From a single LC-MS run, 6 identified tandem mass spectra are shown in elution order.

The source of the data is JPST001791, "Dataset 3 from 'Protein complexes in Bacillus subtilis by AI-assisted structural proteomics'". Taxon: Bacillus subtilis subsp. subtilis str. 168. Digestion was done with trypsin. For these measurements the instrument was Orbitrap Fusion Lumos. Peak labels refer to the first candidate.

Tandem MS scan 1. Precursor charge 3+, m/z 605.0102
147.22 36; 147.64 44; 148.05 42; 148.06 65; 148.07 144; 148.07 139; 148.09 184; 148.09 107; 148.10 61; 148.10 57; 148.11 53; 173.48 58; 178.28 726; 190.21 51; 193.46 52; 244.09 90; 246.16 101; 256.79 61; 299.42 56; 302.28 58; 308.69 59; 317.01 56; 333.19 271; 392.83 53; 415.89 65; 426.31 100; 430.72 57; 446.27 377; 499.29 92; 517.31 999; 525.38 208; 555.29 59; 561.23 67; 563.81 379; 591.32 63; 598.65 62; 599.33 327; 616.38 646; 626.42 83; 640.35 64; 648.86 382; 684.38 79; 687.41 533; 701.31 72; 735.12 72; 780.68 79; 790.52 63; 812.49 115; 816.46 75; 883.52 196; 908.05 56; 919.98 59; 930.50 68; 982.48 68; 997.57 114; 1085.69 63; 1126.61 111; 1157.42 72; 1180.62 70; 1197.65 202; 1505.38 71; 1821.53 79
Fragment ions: 246.16 y2 | 333.19 y3 | 446.27 y4 | 517.31 y5 | 616.38 y6 | 308.69 y6++ | 687.41 y7 | 816.46 y8 | 930.50 y9 | 426.31 b4 | 525.38 b5 | 626.42 b6 | 812.49 b8 | 883.52 b9 | 997.57 b10 | 499.29 b10++ | 1126.61 b11 | 563.81 b11++ | 1197.65 b12 | 599.33 b12++ | 648.86 b13++ | 684.38 b14++ | 148.11 b3-H2O++ | 555.29 b11-NH3++ | 1180.62 b12-NH3 | 640.35 b13-NH3++ | 244.09 int NE
Putative peptide: KALIVTADANEAVALSAR
Certainty: 99%
Cleavages seen: 12 of 17
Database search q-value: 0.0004
Protein match: Large ribosomal subunit protein uL4 (rplD, P42921)

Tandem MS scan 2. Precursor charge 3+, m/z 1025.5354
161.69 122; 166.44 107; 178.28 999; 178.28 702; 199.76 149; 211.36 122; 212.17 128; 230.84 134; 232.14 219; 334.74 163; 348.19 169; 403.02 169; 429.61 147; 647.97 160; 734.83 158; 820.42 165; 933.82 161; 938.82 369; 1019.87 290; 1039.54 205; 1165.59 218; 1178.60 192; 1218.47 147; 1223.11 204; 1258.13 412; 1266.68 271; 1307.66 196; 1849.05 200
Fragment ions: 232.14 y2 | 820.42 y8 | 1178.60 y11 | 1039.54 y21++ | 1165.59 y23++ | 1258.13 y25++ | 938.82 y28+++ | 348.19 b3 | 1266.68 b12 | 1019.87 precursor-NH3+++
Putative peptide: LFSVLANHDAVVVAGFQGATEKGDTTTIGR
Certainty: 90%
Cleavages seen: 9 of 29
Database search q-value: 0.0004
Protein match: Aspartokinase 1 (dapG, Q04795)

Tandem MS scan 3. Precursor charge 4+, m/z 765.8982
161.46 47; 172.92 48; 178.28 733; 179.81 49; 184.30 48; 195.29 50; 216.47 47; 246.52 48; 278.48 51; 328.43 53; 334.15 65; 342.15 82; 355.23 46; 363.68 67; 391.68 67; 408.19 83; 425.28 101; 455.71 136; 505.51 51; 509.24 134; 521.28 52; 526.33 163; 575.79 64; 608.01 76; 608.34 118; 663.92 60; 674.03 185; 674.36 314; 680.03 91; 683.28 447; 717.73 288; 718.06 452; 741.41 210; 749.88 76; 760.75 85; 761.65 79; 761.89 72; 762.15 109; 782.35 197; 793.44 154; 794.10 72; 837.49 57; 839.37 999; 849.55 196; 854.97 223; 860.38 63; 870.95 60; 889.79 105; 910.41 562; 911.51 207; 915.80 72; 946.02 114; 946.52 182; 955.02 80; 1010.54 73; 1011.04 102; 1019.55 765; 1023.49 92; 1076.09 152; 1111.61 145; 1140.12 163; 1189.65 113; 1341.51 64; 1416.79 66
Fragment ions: 408.19 y3 | 509.24 y4 | 683.28 y5 | 342.15 y5++ | 782.35 y6 | 391.68 y6++ | 839.37 y7 | 910.41 y8 | 455.71 y8++ | 1023.49 y9 | 526.33 b5 | 849.55 b8 | 425.28 b8++ | 854.97 b15++ | 911.51 b16++ | 608.01 b16+++ | 955.02 b17++ | 1019.55 b18++ | 680.03 b18+++ | 1076.09 b19++ | 717.73 b19+++ | 1111.61 b20++ | 741.41 b20+++ | 1140.12 b21++ | 1189.65 b22++ | 793.44 b22+++ | 946.02 b17-H2O++ | 946.52 b17-NH3++ | 1010.54 b18-H2O++ | 1011.04 b18-NH3++ | 608.34 b16+++ 13C | 718.06 b19+++ 13C
Putative peptide: IANKVPLLPNKDEFELSELAGVC[+71.0371]TC[+71.0371]SK
Certainty: 90%
Protein match: Resolvase homolog YokA (yokA, O32006)

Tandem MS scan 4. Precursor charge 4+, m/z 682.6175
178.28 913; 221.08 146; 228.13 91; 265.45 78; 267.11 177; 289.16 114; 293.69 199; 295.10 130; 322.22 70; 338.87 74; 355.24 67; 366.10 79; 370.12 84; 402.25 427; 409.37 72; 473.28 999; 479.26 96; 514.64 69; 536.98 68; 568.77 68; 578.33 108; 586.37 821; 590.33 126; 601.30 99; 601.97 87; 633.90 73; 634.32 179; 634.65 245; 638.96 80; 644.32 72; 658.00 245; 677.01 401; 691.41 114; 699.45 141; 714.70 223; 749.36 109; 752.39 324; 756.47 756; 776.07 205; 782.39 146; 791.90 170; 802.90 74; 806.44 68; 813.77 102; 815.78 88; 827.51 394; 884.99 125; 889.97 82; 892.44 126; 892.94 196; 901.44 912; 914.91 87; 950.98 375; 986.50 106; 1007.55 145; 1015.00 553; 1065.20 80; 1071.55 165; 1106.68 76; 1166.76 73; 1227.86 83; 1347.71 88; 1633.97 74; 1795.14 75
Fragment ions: 289.16 y2 | 402.25 y3 | 473.28 y4 | 586.37 y5 | 293.69 y5++ | 699.45 y6 | 756.47 y7 | 827.51 y8 | 267.11 b2 | 479.26 b4 | 578.33 b5 | 691.41 b6 | 901.44 b16++ | 601.30 b16+++ | 950.98 b17++ | 634.32 b17+++ | 986.50 b18++ | 658.00 b18+++ | 1015.00 b19++ | 677.01 b19+++ | 1071.55 b20++ | 714.70 b20+++ | 752.39 b21+++ | 776.07 b22+++ | 813.77 b23+++ | 1347.71 b12-H2O | 782.39 b14-H2O++ | 892.44 b16-H2O++ | 228.13 int LN | 355.24 int AGLI | 634.65 b17+++ 13C | 892.94 b16-H2O++ 13C
Putative peptide: EHVLVILPHPDDESYGVAGLIALNR
Certainty: 99%
Cleavages seen: 12 of 24
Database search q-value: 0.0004
Protein match: Probable N-acetyl-alpha-D-glucosaminyl L-malate deacetylase 2 (bshB2, O31857)

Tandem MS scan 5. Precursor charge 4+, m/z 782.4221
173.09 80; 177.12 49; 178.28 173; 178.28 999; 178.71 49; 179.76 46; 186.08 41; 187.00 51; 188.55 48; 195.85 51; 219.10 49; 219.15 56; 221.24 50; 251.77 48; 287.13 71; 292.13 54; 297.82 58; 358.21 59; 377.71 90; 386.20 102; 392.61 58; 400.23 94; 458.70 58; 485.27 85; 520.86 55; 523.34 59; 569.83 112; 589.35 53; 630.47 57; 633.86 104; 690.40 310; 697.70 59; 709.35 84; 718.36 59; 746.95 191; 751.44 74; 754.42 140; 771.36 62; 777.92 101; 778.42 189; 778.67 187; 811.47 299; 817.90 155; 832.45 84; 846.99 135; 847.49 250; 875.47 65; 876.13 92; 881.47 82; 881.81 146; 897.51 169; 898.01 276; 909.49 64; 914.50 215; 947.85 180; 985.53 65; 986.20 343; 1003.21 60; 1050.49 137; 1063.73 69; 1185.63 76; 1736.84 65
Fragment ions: 400.23 y4 | 754.42 y7 | 377.71 y7++ | 569.83 y11++ | 633.86 y12++ | 690.40 y13++ | 746.95 y14++ | 811.47 y15++ | 846.99 y16++ | 897.51 y17++ | 832.45 y23+++ | 881.47 y24+++ | 914.50 y25+++ | 985.53 y27+++ | 173.09 b2 | 287.13 b3 | 386.20 b4 | 485.27 b5 | 817.90 b15++ | 358.21 a4 | 777.92 precursor-H2O++++ | 847.49 y16++ 13C | 881.81 y24+++ 13C | 898.01 y17++ 13C
Putative peptide: TANVVFKTEDDLTAEILQLTGIPKEPAGR
Certainty: 99%
Cleavages seen: 14 of 28
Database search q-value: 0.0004
Protein match: Dynamin-like protein A (dynA, P54159)

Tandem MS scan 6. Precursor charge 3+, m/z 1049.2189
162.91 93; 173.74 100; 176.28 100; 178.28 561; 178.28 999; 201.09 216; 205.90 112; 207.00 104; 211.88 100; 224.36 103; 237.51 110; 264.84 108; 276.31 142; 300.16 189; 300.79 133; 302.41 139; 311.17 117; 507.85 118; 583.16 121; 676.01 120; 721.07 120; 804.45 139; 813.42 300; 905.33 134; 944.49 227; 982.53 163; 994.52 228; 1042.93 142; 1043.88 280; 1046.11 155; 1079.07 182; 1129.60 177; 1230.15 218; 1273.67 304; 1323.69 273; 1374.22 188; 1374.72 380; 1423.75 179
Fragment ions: 813.42 y13++ | 944.49 y15++ | 1079.07 y18++ | 1129.60 y19++ | 1323.69 y23++ | 1374.22 y24++ | 1423.75 y25++ | 982.53 y26+++ | 201.09 b2 | 300.16 b3 | 1374.72 y24++ 13C
Putative peptide: EAVVTTSSLTGIVYVPEHFIDEIRNEVK
Certainty: 90%
Cleavages seen: 8 of 27
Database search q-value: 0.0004
Protein match: Universal stress protein YxiE (yxiE, P42297)